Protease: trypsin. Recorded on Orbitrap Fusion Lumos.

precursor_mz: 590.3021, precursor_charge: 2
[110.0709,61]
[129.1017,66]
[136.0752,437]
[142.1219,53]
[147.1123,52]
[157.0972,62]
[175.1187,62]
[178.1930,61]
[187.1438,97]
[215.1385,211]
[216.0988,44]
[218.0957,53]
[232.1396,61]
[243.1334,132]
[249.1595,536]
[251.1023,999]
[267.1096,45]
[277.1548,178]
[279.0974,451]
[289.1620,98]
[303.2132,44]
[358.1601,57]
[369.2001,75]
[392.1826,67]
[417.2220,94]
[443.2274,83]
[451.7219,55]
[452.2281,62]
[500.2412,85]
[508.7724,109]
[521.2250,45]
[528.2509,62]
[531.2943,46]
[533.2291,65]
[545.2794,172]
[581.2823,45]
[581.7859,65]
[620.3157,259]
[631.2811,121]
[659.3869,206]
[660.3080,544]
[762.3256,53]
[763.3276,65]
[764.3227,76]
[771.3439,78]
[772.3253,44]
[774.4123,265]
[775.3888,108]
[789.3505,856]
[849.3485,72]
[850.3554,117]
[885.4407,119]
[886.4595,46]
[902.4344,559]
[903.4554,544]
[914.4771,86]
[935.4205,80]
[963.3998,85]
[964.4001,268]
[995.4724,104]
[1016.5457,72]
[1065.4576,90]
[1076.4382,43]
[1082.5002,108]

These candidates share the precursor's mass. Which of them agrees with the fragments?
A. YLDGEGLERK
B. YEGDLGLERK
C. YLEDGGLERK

YLEDGGLERK, listed as C. The b and y ion matches total 8 for A, 4 for B and 10 for C.

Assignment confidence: confident, 99%
Annotation: y1-H2O+ 129.1017 | imm Y 136.0752 | y1+ 147.1123 | a2+ 249.1595 | b2+ 277.1548 | y2+ 303.2132 | internal-LED 358.1601 | y8-H2O++ 443.2274 | y8++ 452.2281 | y9++ 508.7724 | b4+ 521.2250 | precursor-NH3++ 581.7859 | y6+ 659.3869 | y7+ 774.4123 | y8-H2O+ 885.4407 | y8+ 903.4554 | y9+ 1016.5457